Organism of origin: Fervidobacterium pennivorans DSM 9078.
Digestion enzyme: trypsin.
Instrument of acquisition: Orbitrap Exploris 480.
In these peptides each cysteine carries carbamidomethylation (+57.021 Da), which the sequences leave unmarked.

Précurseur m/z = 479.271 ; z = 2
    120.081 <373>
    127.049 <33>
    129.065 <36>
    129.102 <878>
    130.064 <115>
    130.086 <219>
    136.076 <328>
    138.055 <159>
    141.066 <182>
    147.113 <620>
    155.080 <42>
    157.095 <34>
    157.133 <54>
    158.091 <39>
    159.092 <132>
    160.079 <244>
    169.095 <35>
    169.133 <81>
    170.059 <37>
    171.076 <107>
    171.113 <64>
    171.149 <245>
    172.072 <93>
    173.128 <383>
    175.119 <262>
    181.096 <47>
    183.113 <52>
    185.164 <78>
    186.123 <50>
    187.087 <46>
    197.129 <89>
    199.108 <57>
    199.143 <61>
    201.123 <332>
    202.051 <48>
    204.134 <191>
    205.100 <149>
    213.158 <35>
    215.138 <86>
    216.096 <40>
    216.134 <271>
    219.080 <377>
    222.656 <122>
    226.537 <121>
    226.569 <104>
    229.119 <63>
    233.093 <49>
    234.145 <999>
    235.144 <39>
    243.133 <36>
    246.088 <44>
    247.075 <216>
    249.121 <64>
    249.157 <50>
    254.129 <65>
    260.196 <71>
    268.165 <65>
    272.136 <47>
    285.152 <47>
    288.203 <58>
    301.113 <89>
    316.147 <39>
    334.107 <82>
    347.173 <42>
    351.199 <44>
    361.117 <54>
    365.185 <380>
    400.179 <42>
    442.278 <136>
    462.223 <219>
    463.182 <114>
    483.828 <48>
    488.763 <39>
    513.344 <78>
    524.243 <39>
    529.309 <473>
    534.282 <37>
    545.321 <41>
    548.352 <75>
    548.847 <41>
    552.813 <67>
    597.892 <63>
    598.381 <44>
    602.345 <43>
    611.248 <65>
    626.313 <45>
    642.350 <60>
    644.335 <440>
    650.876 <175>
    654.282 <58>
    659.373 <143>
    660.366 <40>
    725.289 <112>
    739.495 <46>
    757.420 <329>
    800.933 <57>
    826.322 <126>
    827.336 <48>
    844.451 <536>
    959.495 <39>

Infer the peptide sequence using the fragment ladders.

Precursor neutral mass is 956.527 Da (m/z 479.271, charge state 2+).

y series, read from the C-terminus, beginning at water plus a proton (19.018):
y1 175.119: +156.101 = R
y ion 442.278: +267.159 = an unassigned stretch
y ion 529.309: +87.031 = S
y ion 644.335: +115.026 = D
y ion 757.420: +113.085 = L/I
y ion 844.451: +87.031 = S
Going from the last y ion to the whole peptide (MH+): 113.08 = L/I

Result: LSLDS[gap 267.159]R, incomplete where a mass is shown. Read L as L or I.

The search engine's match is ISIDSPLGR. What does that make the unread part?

PLG weighs 267.158, for the gap of 267.159.
The peptide's calculated mass is 956.529 Da.

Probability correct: 0.99
Labelled peaks: y1-NH3 = 158.091, a2 = 173.128, y1 = 175.119, b2-H2O = 183.113, b2 = 201.123, int(PLG) = 268.165, y4 = 442.278, y5 = 529.309, y6 = 644.335, y7 = 757.420, y8 = 844.451